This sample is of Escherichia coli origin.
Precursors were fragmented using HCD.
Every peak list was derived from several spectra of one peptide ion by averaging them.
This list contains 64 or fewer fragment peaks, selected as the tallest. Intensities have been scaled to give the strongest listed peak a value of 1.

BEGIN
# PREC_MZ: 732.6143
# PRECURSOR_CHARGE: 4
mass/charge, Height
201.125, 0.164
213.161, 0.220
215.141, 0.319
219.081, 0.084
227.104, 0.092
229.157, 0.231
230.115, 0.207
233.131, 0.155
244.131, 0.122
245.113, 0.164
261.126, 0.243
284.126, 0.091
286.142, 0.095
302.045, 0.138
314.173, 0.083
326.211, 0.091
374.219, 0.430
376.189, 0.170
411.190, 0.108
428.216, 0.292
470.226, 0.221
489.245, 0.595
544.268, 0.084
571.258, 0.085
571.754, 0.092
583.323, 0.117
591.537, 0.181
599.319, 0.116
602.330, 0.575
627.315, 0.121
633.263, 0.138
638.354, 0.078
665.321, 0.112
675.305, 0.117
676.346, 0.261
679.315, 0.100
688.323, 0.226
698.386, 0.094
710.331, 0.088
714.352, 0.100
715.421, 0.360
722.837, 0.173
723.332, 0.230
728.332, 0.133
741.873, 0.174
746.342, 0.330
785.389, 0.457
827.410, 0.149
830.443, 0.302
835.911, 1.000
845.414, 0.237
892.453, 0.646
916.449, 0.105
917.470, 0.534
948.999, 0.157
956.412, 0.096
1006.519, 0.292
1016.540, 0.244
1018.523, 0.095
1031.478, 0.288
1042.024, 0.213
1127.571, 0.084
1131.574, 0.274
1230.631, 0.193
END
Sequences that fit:
#1 VLDDTMAVADILTSMVVDVSDLLDQAR plus a sodium ion in place of a proton (+21.982 Da), site not determined, firm
Peaks accounted for: 374.219 (y3), 489.245 (y4), 602.330 (y5), 715.421 (y6), 830.443 (y7), 917.470 (y8), 1016.540 (y9), 676.346 (y12^2), 741.873 (y13^2), 785.389 (y14^2), 835.911 (y15^2), 892.453 (y16^2), 948.999 (y17^2), 1006.519 (y18^2), 1042.024 (y19^2), 213.161 (b2), 544.268 (b5), 675.305 (b6), 746.342 (b7), 845.414 (b8), 916.449 (b9), 1031.478 (b10), 698.386 (y6-17), 728.332 (b7-18), 827.410 (b8-18), 215.141 (internal LT), 219.081 (internal SM), 286.142 (internal VAD), 428.216 (internal LDQA)